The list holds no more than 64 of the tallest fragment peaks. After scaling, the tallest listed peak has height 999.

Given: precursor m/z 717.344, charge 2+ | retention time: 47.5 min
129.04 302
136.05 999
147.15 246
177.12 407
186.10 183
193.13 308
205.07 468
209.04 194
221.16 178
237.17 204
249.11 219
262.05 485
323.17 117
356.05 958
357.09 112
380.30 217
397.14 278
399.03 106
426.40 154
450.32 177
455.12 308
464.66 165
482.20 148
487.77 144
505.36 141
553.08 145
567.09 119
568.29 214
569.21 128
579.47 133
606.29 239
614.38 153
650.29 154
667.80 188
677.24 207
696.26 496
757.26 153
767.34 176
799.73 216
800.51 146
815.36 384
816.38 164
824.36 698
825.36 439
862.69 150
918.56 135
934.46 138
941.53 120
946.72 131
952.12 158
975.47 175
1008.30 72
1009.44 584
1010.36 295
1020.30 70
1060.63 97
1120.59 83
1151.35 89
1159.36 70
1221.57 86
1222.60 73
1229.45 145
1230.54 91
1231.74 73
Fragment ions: 356.05: y_3, 455.12: y_4, 568.29: y_5, 696.26: y_7, 767.34: y_8, 824.36: y_9, 1009.44: y_11, 505.36: y_11^2, 1229.45: y_13, 205.07: b_2, 262.05: b_3, 482.20: b_5, 934.46: y_10-H2O, 650.29: b_7-NH3, 177.12: a_2, 397.14: a_4, 136.05: imm(Y), 357.09: y_3 M+1, 825.36: y_9 M+1, 1010.36: y_11 M+1, 1230.54: y_13 M+1
Suggested sequence: GFGYGQGAGALVHAE
Confidence: almost certain
Mods: none
Chemical formula: C64H92N18O20
Share of listed intensity explained: 53%
Cleavages seen: 10 of 14

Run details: Organism: Xenopus laevis. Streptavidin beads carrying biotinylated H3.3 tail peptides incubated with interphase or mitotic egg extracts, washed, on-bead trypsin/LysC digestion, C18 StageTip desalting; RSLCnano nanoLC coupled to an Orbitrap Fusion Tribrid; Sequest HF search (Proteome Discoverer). Sample details: material: egg extract; extract: biotinylated H3.3 N-terminal tail peptide pull-down, streptavidin beads. Digestion of the proteins employed trypsin. Ions fragmented via HCD. MS2 resolution: low (0.5 m/z tolerance).